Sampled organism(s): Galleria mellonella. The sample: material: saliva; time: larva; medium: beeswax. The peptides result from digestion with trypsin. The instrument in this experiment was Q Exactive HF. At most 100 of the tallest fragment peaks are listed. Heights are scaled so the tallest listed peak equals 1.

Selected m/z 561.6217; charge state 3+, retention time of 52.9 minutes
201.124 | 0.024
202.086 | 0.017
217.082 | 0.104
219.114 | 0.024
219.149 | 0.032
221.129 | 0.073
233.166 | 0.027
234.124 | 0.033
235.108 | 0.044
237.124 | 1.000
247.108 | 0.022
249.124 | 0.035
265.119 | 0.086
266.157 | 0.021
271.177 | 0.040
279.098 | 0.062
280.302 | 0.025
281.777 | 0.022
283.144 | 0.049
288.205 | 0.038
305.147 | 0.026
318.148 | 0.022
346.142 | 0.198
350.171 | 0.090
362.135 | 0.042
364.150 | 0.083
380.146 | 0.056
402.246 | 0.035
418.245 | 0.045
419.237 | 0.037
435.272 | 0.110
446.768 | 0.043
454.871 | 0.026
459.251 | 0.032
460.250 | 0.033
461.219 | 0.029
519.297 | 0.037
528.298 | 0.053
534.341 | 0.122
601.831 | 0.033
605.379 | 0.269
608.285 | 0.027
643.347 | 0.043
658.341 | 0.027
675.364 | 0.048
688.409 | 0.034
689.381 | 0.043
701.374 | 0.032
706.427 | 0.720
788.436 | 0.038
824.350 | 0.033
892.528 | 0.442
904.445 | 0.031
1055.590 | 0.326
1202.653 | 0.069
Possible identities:
  TYDTFYK[Carboxymethyl]TAVFLR (0.75)
  none of these (0.25)
Peak identities:
y2 +LR: 288.205
y3 +F: 435.272
y4 +V: 534.341
y5 +A: 605.379
y6 +T: 706.427
y7 +K[Carboxymethyl]: 892.528
y7++: 446.768
y8 +Y: 1055.590
y8++: 528.298
y9 +F: 1202.653
y9++: 601.831
b2 +TY: 265.119
b3 +D: 380.146
y2-NH3: 271.177
y3-NH3: 418.245
y6-H2O: 688.409
y8-H2O++: 519.297
y10-H2O++: 643.347
b2-H2O: 247.108
b3-H2O: 362.135
a2: 237.124
DT internal: 217.082
TF-CO internal: 221.129
TF internal: 249.124
YD internal: 279.098
DTF-H2O internal: 346.142
YK[Carboxymethyl] internal: 350.171
DTF internal: 364.150